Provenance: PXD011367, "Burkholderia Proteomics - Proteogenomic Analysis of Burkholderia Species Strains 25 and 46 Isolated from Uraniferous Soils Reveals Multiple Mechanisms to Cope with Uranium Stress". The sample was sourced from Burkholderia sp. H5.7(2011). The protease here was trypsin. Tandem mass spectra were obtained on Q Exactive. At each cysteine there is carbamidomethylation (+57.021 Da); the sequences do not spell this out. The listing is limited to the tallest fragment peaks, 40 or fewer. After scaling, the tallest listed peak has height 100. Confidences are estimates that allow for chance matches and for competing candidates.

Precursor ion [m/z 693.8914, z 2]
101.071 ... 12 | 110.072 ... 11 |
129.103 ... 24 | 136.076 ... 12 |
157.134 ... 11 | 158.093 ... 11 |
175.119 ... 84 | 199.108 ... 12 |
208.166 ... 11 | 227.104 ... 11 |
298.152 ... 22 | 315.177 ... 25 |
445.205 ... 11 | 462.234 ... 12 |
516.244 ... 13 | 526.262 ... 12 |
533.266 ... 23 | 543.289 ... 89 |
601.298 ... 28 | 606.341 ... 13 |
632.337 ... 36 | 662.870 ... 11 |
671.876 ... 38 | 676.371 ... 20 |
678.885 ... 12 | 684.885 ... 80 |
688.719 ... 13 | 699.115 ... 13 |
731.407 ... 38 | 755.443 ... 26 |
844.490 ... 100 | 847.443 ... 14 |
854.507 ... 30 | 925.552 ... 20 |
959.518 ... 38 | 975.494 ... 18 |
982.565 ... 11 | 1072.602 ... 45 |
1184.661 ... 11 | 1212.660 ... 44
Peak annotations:
  175.119 y1
  462.234 y4
  533.266 y5
  632.337 y6
  731.407 y7
  844.490 y8
  959.518 y9
  1072.602 y10
  315.177 b3
  543.289 b5
  755.443 b7
  854.507 b8
  925.552 b9
  982.565 b10
  1212.660 b12
  158.093 y1-17
  445.205 y4-17
  516.244 y5-17
  606.341 y11-17(2+)
  298.152 b3-17
  526.262 b5-17
  1184.661 a12
  684.885 parent-18(2+)
Best hit: ASRLDLVVAGTER - near certain
Molecular formula: C58H103N19O20; Theoretical neutral mass: 1385.7627 Da; Bond coverage: 9 of 12; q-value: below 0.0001; Stretches of unproven order: A1-R3, T11-E12